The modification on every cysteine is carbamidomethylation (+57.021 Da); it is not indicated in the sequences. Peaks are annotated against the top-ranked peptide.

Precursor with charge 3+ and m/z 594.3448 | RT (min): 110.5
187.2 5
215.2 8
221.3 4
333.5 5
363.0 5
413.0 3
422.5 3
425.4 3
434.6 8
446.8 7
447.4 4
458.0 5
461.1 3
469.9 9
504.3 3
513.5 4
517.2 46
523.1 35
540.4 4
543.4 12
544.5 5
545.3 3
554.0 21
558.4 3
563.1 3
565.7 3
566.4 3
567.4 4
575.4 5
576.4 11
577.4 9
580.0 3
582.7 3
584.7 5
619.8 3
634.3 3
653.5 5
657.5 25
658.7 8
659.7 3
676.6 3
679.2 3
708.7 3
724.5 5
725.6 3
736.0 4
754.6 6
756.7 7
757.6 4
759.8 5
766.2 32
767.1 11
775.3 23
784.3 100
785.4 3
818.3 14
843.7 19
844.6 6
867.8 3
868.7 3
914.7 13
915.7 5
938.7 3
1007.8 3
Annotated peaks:
543.4: y5
657.5: y6 +N
756.7: y7 +V
843.7: y8 +S
422.5: y8++
914.7: y9 +A
458.0: y9++
679.2: y13++
784.3: y15++ +PL
215.2: b2 +TL
754.6: b7
867.8: b8 +L
434.6: b8++
938.7: b9 +A
469.9: b9++
818.3: b16++
775.3: y15-H2O++
554.0: b11-H2O++
187.2: a2
544.5: y5 iso1
757.6: y7 iso1
844.6: y8 iso1
915.7: y9 iso1
Possible sequences:
- TLPLSNQLASVNPSLVK (confidence 99%)
Mods: none
Matched intensity: 53%
Bond coverage: 9 of 16
Precursor neutral mass: 1780.013 Da
Cleavage: one end was not made by the enzyme

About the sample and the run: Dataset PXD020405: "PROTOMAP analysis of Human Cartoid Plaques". The analysed material came from Homo sapiens. The protein sample was treated with trypsin for digestion. Dissociation method: CID. Fragments were measured at unit resolution, so match them within 0.5 m/z.